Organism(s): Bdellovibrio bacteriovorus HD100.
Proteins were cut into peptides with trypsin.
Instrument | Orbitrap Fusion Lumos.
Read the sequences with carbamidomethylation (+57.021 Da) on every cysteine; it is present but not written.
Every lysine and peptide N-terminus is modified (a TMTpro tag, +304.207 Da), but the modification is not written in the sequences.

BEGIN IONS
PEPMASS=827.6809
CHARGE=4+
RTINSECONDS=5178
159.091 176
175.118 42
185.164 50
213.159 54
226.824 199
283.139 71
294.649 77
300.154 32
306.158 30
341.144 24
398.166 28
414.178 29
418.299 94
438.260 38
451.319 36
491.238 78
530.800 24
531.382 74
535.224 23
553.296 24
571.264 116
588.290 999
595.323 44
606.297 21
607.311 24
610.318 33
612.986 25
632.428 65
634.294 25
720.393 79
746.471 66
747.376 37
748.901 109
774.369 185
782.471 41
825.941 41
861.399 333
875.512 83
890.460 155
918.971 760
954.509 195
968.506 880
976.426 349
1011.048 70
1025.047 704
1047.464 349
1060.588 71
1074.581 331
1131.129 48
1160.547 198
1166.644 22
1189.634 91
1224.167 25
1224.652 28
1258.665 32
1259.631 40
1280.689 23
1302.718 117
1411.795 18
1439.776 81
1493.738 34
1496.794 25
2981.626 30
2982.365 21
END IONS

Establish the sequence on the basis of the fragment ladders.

In neutral form, the 4+ precursor at m/z 827.6809 has a mass of 3306.694 Da.

y ladder as read from the C-terminus, with water plus a proton (19.018) as the base:
y1 175.118: +156.100 = R
y2 306.158: +131.040 = M
y4 491.238: +185.080 = a gap that may be A + N, or G + Q (this step gives no order)
y5 588.290: +97.052 = P
y6 774.369: +186.079 = W
y7 861.399: +87.030 = S
y8 976.426: +115.027 = D
y9 1047.464: +71.038 = A
y10 1160.547: +113.083 = L/I
From the final y ion to the whole peptide (MH+): 2147.15 = residues left unassigned

Starting from a proton (1.007), the b series reads from the N-terminus:
b1 418.299: +417.292 = L/I with the terminal +304.21
b2 531.382: +113.083 = L/I
b3 632.428: +101.046 = T
b4 746.471: +114.043 = N
b5 875.512: +129.041 = E
b7 1060.588: +185.076 = a gap that may be A + N, or G + Q (this step gives no order)
b8 1189.634: +129.046 = E
b9 1302.718: +113.084 = L/I
b10 1439.776: +137.058 = H
b11 1496.794: +57.018 = G

b 1496.794 plus y 1160.547 differs from the neutral mass plus two protons by 651.37 = residues left unassigned

What the steps support is LLTNE{185.076}ELHG{651.37}LADSWP{185.080}MR; they leave the rest open. Read L as L or I.

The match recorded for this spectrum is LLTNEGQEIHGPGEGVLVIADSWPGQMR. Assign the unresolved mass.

GQ weighs 185.080, for the gap of 185.076.
PGEGVLV weighs 651.359, for the gap of 651.37.
GQ weighs 185.080, for the gap of 185.080.
The whole peptide comes to 3306.699 Da, against 3306.694 measured.

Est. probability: 99%
Peaks accounted for: imm W (159.091), y1 (175.118), int VL-CO (185.164), int VL (213.159), int PGQ (283.139), y5++ (294.649), int IAD (300.154), y2 (306.158), int GPGE (341.144), int PGQM (414.178), b1 (418.299), y4 (491.238), b2 (531.382), int PGEGVL (553.296), y5-NH3 (571.264), y5 (588.290), b3 (632.428), b10++ (720.393), b4 (746.471), b11++ (748.901), y6 (774.369), b13++ (825.941), y7 (861.399), b5 (875.512), b14++ (890.460), b15++ (918.971), b16++ (968.506), y8 (976.426), b17++ (1025.047), y9 (1047.464), b7 (1060.588), b18++ (1074.581), b19++ (1131.129), y10 (1160.547), b20++ (1166.644), b8 (1189.634), b22-H2O++ (1258.665), b9 (1302.718), b10 (1439.776), b11 (1496.794)